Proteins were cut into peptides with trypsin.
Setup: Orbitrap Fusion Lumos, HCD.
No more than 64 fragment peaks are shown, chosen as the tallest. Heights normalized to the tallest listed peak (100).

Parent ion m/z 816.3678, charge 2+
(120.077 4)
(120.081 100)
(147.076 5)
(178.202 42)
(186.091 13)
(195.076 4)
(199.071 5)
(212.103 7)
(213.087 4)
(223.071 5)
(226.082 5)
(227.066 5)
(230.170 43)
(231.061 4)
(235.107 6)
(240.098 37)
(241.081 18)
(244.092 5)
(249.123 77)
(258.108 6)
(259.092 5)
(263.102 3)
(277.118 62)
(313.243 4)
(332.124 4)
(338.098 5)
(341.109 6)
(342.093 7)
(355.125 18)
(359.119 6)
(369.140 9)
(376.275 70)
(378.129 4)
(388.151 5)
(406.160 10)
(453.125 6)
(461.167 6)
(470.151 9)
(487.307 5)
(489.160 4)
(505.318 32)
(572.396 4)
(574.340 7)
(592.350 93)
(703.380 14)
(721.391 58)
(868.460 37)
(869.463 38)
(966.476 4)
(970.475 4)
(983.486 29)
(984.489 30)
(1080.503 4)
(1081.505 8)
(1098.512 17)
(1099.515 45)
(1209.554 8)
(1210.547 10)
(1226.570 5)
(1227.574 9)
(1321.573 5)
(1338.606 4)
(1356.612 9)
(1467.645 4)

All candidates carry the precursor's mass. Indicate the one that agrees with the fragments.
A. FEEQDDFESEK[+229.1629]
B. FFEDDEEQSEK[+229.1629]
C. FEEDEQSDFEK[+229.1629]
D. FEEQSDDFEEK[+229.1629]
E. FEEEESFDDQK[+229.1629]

Option A. b and y ions with a match: 10 for A, 3 for B, 5 for C, 6 for D and 4 for E.

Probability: 99%
Peak annotations:
imm. F: 120.081
y3: 592.350
a2: 249.123
y1: 376.275
b2: 277.118
y4: 721.391
cleaved tag: 230.170
y5 isotope: 869.463
EQ-H2O internal: 240.098
y5: 868.460
y2: 505.318
y6 isotope: 984.489
y6: 983.486
EE-H2O internal: 241.081
y7: 1098.512
y4-H2O: 703.380
b3: 406.160
y8-NH3 isotope: 1210.547
y8-NH3: 1209.554
y3-H2O: 574.340
EQ internal: 258.108
DF-CO internal: 235.107
QDD internal: 359.119
y8: 1226.570
QD internal: 244.092
b3-H2O: 388.151
EE internal: 259.092
y2-H2O: 487.307
DDF internal: 378.129
y7-H2O: 1080.503
DD internal: 231.061
DF internal: 263.102